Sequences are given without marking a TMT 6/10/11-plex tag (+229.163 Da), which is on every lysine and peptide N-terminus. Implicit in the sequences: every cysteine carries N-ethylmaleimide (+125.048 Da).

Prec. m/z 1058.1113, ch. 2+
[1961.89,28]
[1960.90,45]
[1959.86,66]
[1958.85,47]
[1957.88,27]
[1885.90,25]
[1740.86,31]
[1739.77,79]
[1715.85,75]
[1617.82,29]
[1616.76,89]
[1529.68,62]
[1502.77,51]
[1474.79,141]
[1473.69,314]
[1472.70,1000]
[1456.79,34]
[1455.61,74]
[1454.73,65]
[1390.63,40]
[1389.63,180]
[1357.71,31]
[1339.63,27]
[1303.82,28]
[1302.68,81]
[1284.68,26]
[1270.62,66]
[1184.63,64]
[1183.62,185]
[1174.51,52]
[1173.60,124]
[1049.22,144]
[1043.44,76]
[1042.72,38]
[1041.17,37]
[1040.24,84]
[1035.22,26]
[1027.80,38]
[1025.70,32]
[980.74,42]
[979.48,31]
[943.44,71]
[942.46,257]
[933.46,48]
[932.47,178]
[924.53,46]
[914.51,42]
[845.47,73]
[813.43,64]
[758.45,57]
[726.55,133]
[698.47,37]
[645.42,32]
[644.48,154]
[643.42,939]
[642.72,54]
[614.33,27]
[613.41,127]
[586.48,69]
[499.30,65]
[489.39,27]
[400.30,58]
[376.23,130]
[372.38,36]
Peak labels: 376.23 = y1, 489.39 = y2, 586.48 = y3, 643.42 = y4, 758.45 = y5, 845.47 = y6, 932.47 = y7, 1173.60 = y9, 1302.68 = y10, 1389.63 = y11, 1502.77 = y12, 1616.76 = y13, 1715.85 = y14, 400.30 = b2, 499.30 = b3, 613.41 = b4, 726.55 = b5, 813.43 = b6, 942.46 = b7, 1183.62 = b9, 1270.62 = b10, 1357.71 = b11, 1472.70 = b12, 1529.68 = b13, 1739.77 = b15, 1043.44 = y8-NH3, 1284.68 = y10-H2O, 924.53 = b7-H2O, 1339.63 = b11-H2O, 1454.73 = b12-H2O, 1455.61 = b12-NH3, 698.47 = a5, 1049.22 = precursor-H2O++, 614.33 = b4 M+1, 644.48 = y4 M+1, 933.46 = y7 M+1, 943.44 = b7 M+1, 1174.51 = y9 M+1, 1184.63 = b9 M+1, 1303.82 = y10 M+1, 1390.63 = y11 M+1, 1456.79 = b12-NH3 M+1, 1473.69 = b12 M+1, 1617.82 = y13 M+1, 1740.86 = b15 M+1
Match: GIVNLSELQSSDGPLK (prob. 0.99)
Elemental formula: C87[13C]8H161N21[15N]2O30
Theoretical neutral mass: 2114.1989 Da
Error: +4.3 ppm
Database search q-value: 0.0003
Taxon: Mus musculus

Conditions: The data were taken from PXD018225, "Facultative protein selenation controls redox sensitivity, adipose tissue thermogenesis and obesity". Sampled organism(s): Mus musculus. Cleavage enzyme: trypsin. Instrument = LTQ Orbitrap Velos; fragmentation = CID. The fragment scans are low resolution (about ±0.5 m/z).